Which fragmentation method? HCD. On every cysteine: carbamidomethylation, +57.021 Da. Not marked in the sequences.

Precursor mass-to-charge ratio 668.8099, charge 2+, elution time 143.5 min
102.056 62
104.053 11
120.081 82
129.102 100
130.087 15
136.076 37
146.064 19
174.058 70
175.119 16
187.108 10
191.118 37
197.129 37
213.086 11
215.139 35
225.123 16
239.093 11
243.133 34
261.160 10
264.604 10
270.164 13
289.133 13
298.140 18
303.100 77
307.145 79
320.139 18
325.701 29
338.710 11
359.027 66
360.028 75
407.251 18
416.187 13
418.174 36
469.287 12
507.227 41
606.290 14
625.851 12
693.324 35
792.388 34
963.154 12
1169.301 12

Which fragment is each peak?
- 307.145: y2+
- 507.227: y4+
- 606.290: y5+
- 693.324: y6+
- 792.388: y7+
- 174.058: b1+
- 303.100: b2+
- 416.187: b3+
- 129.102: y1-H2O+
- 130.087: y1-NH3+
- 289.133: y2-H2O+
- 418.174: y3-H2O+
- 146.064: a1+
- 102.056: imm(E)
- 104.053: imm(M)

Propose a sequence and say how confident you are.
(ac)-MEIEVSVAECK (0.99)

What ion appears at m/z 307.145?
m/z 307.145 corresponds to y2+, i.e. the last 2 residues (CK), charge 1+.

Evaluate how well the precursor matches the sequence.
Calculated m/z 668.8098 implies an error of +0.2 ppm.

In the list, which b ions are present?
b1, b2 and b3.